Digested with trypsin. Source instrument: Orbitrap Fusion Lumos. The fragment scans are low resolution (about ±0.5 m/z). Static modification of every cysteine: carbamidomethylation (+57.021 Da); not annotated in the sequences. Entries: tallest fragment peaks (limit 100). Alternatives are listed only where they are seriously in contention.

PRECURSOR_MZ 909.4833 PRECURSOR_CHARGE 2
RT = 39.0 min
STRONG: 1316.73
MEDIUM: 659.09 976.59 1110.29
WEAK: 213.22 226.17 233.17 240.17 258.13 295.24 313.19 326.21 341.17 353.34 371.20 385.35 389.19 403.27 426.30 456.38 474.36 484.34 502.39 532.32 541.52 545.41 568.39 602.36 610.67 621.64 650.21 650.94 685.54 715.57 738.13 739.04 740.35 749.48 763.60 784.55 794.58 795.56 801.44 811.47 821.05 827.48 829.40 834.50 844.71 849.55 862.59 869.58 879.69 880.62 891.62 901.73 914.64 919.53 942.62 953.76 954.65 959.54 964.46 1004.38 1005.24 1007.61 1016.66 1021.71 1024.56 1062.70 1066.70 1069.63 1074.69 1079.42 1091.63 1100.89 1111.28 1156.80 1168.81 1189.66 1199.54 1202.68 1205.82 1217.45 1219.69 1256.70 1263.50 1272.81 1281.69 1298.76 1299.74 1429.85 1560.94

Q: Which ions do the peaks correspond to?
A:
240.17,b3-H2O
258.13,b3
371.20,b4-H2O
389.19,b4
474.36,a5
502.39,b5
602.36,y6
659.09,y13++
715.57,y14++
749.48,y7
919.53,y9
976.59,y10
1091.63,y11
1219.69,y12
1299.74,y13-NH3
1316.73,y13
1429.85,y14

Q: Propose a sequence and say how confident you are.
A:
- GVTMLPQDGGIFGGLTVR | confident, 99%

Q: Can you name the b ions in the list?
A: b3, b4 and b5.